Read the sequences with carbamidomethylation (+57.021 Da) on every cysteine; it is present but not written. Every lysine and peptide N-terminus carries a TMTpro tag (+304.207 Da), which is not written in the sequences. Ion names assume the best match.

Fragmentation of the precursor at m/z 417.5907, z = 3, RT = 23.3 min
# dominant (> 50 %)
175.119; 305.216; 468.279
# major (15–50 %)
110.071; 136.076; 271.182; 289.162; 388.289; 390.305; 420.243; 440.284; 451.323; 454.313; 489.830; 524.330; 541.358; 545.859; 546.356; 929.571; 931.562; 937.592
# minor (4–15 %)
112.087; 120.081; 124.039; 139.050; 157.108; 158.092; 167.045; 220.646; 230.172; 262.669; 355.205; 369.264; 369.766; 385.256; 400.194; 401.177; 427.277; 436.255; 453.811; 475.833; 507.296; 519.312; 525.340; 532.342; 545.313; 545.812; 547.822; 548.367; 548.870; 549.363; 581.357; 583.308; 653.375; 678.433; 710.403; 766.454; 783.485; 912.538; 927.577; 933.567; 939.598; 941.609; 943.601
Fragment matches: 175.12: y1 +R, 541.36: y4 +PLR, 271.18: y4(2+), 783.49: y6 +IE, 468.28: b1 +Y, 581.36: b2 +I, 710.40: b3 +E, 157.11: y1-18, 158.09: y1-17, 427.28: y3-17, 524.33: y4-17, 262.67: y4-17(2+), 653.38: y5-17, 766.45: y6-17, 440.28: a1, 112.09: imm. R-17, 136.08: imm. Y, 305.22: intact tag
Top hit: YIEPLRR, 0.85
Mass error: +2.8 ppm
Intensity explained: 44%
Backbone bonds with an ion: 4 of 6
Protein match: Mediator of RNA polymerase II transcription subunit 15 (MED15, Q96RN5)
Position in protein: 542-548
Precursor neutral mass: 1249.750 Da

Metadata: Source species: Homo sapiens. The sample: material: cells. The proteins underwent trypsin digestion. The fragmentation method was HCD.